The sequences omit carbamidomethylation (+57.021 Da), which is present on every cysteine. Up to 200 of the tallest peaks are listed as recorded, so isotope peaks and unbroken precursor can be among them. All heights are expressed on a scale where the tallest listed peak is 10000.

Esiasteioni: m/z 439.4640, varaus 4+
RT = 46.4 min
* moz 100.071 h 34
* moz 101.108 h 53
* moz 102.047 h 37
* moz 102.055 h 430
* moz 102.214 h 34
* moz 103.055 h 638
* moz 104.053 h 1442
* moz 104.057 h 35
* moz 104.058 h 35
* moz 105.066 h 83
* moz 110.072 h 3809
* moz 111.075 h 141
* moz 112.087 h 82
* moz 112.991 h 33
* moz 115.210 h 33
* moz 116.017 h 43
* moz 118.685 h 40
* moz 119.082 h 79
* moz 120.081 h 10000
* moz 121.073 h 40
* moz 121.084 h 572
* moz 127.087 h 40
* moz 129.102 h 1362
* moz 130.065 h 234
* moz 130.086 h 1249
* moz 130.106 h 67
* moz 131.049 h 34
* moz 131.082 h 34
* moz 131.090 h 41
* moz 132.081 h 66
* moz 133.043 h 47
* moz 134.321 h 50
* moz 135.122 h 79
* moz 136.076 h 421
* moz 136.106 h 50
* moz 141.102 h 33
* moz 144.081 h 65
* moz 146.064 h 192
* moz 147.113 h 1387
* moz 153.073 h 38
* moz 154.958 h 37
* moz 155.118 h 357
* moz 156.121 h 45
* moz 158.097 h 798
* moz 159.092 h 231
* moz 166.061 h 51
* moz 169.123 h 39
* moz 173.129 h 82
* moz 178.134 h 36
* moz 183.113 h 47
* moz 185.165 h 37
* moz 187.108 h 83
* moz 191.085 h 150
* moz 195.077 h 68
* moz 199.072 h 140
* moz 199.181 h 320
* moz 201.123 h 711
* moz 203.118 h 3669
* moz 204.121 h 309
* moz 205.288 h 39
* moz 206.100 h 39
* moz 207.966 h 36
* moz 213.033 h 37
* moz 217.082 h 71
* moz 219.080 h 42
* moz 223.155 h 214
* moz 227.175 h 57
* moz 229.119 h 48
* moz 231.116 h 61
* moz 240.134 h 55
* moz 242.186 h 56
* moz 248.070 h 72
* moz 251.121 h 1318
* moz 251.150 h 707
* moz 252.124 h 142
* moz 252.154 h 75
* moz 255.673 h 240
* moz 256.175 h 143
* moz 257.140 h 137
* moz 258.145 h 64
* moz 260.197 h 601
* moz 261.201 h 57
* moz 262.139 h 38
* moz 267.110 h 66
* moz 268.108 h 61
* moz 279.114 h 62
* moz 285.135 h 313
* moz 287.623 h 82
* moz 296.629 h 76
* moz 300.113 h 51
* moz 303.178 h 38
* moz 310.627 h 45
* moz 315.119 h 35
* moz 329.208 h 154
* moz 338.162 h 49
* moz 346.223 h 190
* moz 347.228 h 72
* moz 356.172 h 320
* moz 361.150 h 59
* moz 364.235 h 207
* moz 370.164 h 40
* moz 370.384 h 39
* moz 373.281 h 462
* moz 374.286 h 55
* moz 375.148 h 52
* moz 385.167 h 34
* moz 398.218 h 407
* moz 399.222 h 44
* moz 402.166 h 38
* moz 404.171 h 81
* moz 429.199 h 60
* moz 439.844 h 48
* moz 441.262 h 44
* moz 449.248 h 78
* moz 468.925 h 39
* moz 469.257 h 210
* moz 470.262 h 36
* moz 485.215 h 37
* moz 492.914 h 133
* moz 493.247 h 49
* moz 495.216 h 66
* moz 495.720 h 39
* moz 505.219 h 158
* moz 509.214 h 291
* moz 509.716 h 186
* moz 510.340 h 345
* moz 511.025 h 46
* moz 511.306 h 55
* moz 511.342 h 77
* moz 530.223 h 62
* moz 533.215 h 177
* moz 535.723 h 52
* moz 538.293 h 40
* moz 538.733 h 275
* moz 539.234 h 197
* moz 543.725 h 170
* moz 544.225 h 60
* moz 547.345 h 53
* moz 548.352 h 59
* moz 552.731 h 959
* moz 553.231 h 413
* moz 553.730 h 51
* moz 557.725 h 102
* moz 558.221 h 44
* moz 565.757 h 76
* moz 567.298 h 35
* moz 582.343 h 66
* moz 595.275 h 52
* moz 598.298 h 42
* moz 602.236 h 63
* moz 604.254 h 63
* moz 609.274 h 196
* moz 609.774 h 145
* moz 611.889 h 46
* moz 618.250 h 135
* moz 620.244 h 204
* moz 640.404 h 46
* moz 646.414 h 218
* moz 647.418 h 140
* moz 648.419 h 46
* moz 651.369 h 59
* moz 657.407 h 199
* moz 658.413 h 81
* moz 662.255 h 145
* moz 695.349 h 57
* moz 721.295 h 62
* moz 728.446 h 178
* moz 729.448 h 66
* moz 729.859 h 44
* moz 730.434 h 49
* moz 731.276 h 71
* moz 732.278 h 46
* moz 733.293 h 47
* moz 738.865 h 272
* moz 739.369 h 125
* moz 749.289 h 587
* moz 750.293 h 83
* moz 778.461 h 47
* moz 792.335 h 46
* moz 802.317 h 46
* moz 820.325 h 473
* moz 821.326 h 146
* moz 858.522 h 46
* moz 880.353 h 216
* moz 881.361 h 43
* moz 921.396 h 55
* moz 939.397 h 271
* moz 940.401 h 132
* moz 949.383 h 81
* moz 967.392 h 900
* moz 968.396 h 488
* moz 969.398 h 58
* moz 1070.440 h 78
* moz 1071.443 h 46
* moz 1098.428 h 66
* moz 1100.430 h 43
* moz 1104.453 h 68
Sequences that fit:
1) FMSCRESEAFHLIK	99%
PTMs: only the fixed ones; Monoisotopic mass: 1753.8280 Da; Intensity explained: 60%; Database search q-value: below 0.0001; From protein: Golgin subfamily A member 1 (Golga1, Q9CW79)
Peak annotations: 147.113 -> y1 +K | 260.197 -> y2 +I | 373.281 -> y3 +L | 510.340 -> y4 +H | 255.673 -> y4++ | 657.407 -> y5 +F | 329.208 -> y5++ | 728.446 -> y6 +A | 695.349 -> y11++ | 738.865 -> y12++ +S | 492.914 -> y12+++ | 279.114 -> b2 +FM | 1098.428 -> b9 | 129.102 -> y1-H2O | 130.086 -> y1-NH3 | 242.186 -> y2-H2O | 729.859 -> y12-H2O++ | 251.121 -> a2 | 1070.440 -> a9 | 191.085 -> int(MS-CO) | 199.072 -> int(ES-H2O) | 199.181 -> int(LI-CO) | 217.082 -> int(ES) | 219.080 -> int(MS) | 223.155 -> int(HL-CO) | 227.175 -> int(LI) | 248.070 -> int(SC) | 251.150 -> int(HL) | 257.140 -> int(FH-CO) | 285.135 -> int(FH) | 356.172 -> int(AFH) | 364.235 -> int(HLI) | 398.218 -> int(FHL) | 404.171 -> int(SCR) | 469.257 -> int(AFHL) | 485.215 -> int(EAFH) | 511.306 -> int(FHLI) | 533.215 -> int(SCRE) | 101.108 -> Imm-K | 102.055 -> Imm-E | 104.053 -> Imm-M | 110.072 -> Imm-H | 112.087 -> Imm-R-NH3 | 120.081 -> Imm-F | 133.043 -> Imm-C(cam) | 111.075 -> Imm-H M+1 | 121.084 -> Imm-F M+1 | 130.106 -> y1-H2O M+1 | 252.124 -> a2 M+1 | 252.154 -> int(HL) M+1 | 256.175 -> y4++ M+1 | 261.201 -> y2 M+1 | 374.286 -> y3 M+1 | 399.222 -> int(FHL) M+1 | 470.262 -> int(AFHL) M+1 | 493.247 -> y12+++ M+1 | 511.342 -> y4 M+1 | 658.413 -> y5 M+1 | 729.448 -> y6 M+1 | 739.369 -> y12++ M+1 | 1071.443 -> a9 M+1

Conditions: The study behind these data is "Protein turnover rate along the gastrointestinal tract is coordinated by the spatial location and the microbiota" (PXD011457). Organism of origin: Mus musculus. Conditions of this sample: fraction: SAX fraction pH 3. enzyme=trypsin. MS2 fragmentation method: HCD.